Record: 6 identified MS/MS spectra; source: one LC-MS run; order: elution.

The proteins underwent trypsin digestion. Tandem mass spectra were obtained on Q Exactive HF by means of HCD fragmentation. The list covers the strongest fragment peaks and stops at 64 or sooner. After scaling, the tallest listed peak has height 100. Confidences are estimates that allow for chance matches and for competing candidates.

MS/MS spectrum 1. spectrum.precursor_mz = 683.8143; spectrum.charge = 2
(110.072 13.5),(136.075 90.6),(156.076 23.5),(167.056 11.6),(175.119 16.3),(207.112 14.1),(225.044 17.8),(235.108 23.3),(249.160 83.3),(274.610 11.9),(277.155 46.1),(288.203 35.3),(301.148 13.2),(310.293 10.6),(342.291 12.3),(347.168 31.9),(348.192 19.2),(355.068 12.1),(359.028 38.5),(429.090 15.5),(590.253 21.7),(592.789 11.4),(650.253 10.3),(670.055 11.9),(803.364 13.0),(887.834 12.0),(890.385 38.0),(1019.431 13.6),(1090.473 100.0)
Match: IYAESNVQN(deam)GDR, 0.95
PTMs: deamidation on N9 | Precursor error: -1.5 ppm | Explained intensity: 63% | Bonds covered: 6 of 11
Assigned peaks:
imm Y	136.075
y1	175.119
internal YA-CO	207.112
internal YA	235.108
a2	249.160
b2	277.155
internal SNV	301.148
y3	347.168
b3	348.192
y5	590.253
y7	803.364
y9	1019.431
y10	1090.473

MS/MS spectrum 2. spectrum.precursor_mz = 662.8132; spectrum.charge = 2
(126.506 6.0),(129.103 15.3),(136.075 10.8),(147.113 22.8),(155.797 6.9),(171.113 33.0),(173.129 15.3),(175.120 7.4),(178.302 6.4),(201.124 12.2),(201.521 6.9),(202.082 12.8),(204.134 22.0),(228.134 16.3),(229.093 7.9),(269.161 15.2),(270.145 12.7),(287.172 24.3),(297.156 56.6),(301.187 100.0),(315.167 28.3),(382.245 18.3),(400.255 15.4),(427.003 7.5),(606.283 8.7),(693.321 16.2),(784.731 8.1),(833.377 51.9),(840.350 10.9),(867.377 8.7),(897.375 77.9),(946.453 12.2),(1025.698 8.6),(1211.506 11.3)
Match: LGGSIGM(ox)SSW(diox)PGK, 0.85
PTMs: oxidation on M7 and dioxidation on W10 | Precursor error: -0.8 ppm | Explained intensity: 75% | Bonds covered: 10 of 12
Assigned peaks:
y1-H2O	129.103
y1	147.113
b2	171.113
internal SI-CO	173.129
internal SI	201.124
internal GGS	202.082
y2	204.134
b3	228.134
a4	287.172
b4-H2O	297.156
y3	301.187
b4	315.167
y5	606.283
y6	693.321
y8-CH4SO	833.377
y7	840.350
y8	897.375

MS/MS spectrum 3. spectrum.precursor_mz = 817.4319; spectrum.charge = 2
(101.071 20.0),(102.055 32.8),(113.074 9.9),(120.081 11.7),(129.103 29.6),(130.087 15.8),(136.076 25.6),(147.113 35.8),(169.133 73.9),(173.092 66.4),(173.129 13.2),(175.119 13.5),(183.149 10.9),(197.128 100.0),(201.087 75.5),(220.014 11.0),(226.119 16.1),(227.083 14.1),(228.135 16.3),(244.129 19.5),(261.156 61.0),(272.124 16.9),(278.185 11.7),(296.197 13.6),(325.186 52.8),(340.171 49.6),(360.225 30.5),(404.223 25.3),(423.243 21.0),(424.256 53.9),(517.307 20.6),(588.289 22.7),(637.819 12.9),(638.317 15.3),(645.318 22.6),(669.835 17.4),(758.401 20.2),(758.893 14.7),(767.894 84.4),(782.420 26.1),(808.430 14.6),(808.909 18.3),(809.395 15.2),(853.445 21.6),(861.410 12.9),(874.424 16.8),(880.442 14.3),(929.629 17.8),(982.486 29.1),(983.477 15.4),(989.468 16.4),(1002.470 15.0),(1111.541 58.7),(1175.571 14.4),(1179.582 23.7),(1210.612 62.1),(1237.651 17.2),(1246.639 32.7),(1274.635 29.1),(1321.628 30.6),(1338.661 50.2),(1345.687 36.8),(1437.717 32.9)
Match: VPVQVEEAPGFVVNK, carrying a sodium ion in place of a proton (+21.982 Da) at an undetermined site, 0.90
Assigned peaks:
imm Q	101.071
imm E	102.055
imm F	120.081
y1-H2O	129.103
y1-NH3	130.087
y1	147.113
a2	169.133
b2	197.128
internal APG	226.119
internal VQ	228.135
y2-NH3	244.129
y2	261.156
b3-H2O	278.185
b3	296.197
internal PVQ	325.186
y3	360.225
b4	424.256
y12++	669.835
y14-H2O++	758.893
y14++	767.894
precursor-H2O++	808.430
precursor-NH3++	808.909
b8	874.424
y9	982.486
y10	1111.541
b11	1175.571
y11	1210.612
a12	1246.639
b12	1274.635
y12-NH3	1321.628
y12	1338.661
y13	1437.717

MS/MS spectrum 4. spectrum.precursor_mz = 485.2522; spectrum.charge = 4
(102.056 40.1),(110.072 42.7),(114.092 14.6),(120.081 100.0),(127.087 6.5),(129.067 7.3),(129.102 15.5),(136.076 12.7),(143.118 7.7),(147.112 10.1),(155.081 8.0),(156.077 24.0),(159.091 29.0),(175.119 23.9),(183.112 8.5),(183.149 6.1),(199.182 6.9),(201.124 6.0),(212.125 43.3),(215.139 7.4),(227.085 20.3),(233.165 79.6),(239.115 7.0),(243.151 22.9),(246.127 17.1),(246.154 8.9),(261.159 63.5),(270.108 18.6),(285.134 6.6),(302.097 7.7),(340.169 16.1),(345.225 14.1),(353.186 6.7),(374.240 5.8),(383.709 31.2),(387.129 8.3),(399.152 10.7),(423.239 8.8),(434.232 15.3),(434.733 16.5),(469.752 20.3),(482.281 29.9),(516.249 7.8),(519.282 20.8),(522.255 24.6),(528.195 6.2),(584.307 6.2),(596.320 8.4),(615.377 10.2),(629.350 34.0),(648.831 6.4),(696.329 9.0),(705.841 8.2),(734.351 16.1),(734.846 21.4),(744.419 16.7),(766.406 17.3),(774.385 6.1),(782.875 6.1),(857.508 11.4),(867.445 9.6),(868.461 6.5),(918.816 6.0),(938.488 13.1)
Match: FILPGDEEVATHFHVAR, 0.99
PTMs: none | Precursor error: +0.1 ppm | Explained intensity: 67% | Bonds covered: 13 of 16 | Cleavage: one end was not made by the enzyme
Assigned peaks:
imm E	102.056
imm H	110.072
imm F	120.081
internal PG-CO	127.087
internal PG	155.081
y1	175.119
a2	233.165
internal TH	239.115
b2-H2O	243.151
y2	246.154
b2	261.159
internal PGD	270.108
internal HF	285.134
internal GDE	302.097
y3	345.225
b3	374.240
y6++	383.709
internal PGDE	399.152
y7++	434.232
y7++ 13C	434.733
y8++	469.752
y4	482.281
y9++	519.282
y14+++	522.255
internal PGDEE	528.195
y5	629.350
y12++	705.841
y13++	734.351
y13++ 13C	734.846
y6	766.406
y14++	782.875
y7	867.445
y8	938.488

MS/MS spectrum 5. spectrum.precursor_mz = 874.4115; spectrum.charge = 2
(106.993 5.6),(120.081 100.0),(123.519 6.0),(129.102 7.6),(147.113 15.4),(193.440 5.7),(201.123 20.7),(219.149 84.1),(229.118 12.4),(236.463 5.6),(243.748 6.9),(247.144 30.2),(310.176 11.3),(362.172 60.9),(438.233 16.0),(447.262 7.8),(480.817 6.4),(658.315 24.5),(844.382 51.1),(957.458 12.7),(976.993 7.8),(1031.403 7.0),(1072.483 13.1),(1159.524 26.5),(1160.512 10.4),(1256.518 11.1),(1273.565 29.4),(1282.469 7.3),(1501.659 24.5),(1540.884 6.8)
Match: FVDLNSDIGEGYGAYK, 0.99
PTMs: none | Precursor error: -0.9 ppm | Explained intensity: 85% | Bonds covered: 11 of 15 | Cleavage: one end was not made by the enzyme
Assigned peaks:
imm F	120.081
y1-H2O	129.102
y1	147.113
internal DL-CO	201.123
a2	219.149
internal DL	229.118
b2	247.144
y2	310.176
b3	362.172
y4	438.233
y6	658.315
y8	844.382
y9	957.458
y10	1072.483
y11	1159.524
y12	1273.565
y14	1501.659

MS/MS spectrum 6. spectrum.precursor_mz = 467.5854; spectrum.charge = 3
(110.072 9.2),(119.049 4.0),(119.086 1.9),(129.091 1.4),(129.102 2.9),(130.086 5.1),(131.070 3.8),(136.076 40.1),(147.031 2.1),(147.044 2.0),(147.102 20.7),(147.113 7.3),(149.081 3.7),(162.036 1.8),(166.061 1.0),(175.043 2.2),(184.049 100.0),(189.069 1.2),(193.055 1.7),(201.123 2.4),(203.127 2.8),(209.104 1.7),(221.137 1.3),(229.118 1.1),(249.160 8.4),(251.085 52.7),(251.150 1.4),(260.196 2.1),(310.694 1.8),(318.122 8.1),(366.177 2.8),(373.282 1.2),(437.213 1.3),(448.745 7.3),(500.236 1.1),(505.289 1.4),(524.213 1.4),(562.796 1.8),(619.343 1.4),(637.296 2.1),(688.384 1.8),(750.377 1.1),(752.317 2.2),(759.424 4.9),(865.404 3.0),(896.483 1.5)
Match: YIDIHAAEDLIK, 0.99
PTMs: none | Precursor error: -0.3 ppm | Explained intensity: 30% | Bonds covered: 9 of 11 | Cleavage: one end was not made by the enzyme
Assigned peaks:
imm H	110.072
y1-H2O	129.102
y1-NH3	130.086
imm Y	136.076
y1	147.113
a2	249.160
y2	260.196
internal DIH	366.177
y3	373.282
internal DIHA	437.213
y8++	448.745
y9++	505.289
y10++	562.796
y11++	619.343
y6	688.384
y7	759.424
y8	896.483